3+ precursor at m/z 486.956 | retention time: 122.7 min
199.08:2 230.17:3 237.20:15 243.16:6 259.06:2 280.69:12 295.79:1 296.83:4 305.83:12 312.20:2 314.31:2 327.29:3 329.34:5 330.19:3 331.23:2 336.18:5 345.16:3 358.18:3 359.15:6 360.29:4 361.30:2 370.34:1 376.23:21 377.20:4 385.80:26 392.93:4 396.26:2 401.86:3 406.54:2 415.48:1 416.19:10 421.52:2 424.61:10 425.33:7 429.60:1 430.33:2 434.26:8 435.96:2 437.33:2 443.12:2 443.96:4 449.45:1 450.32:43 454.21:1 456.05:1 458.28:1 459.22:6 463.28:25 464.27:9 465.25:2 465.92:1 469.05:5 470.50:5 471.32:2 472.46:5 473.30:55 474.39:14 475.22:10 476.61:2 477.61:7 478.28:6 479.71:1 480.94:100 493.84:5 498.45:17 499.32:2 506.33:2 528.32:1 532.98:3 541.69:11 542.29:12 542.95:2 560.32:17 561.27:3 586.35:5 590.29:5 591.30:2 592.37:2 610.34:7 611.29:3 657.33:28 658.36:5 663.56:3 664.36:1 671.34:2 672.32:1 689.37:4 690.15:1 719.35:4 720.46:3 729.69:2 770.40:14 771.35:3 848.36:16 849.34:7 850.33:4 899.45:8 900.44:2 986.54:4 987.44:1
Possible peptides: {"(tmt)-DQLALESPK(tmt)": 0.99}
Modified residues: a TMT 6/10/11-plex tag on the N-terminus and a TMT 6/10/11-plex tag on K9 | Matched intensity: 54% | Protein: Large ribosomal subunit protein eL18 (Rpl18, P12001) | Protein positions: 124-132 | Precursor neutral mass: 1457.846 Da | Peptide ends: one end was not made by the enzyme
Ions assigned:
480.94 precursor-H2O 3+
473.30 y2
450.32 b6 2+
657.33 b4
385.80 b5 2+
376.23 y1
560.32 y3
237.20 y2 2+ or b2 2+
474.39 y2 iso1
770.40 b5
280.69 y3 2+
542.29 b8 2+ or y3-H2O
899.45 b6
658.36 b4 iso1
586.35 b3
689.37 y4
377.20 y1 iso1
401.86 y5 2+
561.27 y3 iso1
771.35 b5 iso1
900.44 b6 iso1

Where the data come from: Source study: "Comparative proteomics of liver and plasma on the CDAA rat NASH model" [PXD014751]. The sample was prepared from Rattus norvegicus. For digestion, trypsin was used. Measured on Orbitrap Fusion Lumos (CID). MS2 resolution: low (0.5 m/z tolerance).